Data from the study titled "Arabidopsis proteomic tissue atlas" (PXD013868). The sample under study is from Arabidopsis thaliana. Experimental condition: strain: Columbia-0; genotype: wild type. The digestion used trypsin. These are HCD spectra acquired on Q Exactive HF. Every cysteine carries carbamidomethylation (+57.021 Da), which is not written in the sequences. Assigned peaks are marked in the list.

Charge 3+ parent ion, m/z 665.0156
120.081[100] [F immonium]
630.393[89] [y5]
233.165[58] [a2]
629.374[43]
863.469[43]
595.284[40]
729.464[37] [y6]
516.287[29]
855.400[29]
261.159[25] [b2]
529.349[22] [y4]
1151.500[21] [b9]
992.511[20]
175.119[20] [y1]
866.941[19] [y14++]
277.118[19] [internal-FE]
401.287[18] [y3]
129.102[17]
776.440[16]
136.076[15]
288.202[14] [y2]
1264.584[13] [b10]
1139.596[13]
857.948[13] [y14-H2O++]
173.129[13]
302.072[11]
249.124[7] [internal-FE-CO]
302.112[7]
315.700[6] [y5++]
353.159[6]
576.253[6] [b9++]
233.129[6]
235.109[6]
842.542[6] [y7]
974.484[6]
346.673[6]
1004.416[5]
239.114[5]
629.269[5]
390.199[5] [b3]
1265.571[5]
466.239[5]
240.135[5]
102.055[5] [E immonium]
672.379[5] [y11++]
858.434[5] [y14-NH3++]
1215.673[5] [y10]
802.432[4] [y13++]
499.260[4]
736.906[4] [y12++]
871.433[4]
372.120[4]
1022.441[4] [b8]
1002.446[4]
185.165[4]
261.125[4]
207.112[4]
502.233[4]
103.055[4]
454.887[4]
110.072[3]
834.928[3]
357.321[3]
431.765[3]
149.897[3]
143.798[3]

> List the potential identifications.
LFEMEKEDELVTQLLR (high, 99%)
Looks chimeric with: THNLEPYFESFINNLR, charge 3, m/z 665.33; its peaks: 239.114: b2; 353.159: b3; 466.239: b4; 516.287: y4; 595.284: b5; 629.374: y5; 776.440: y6; 855.400: b7; 863.469: y7; 992.511: y8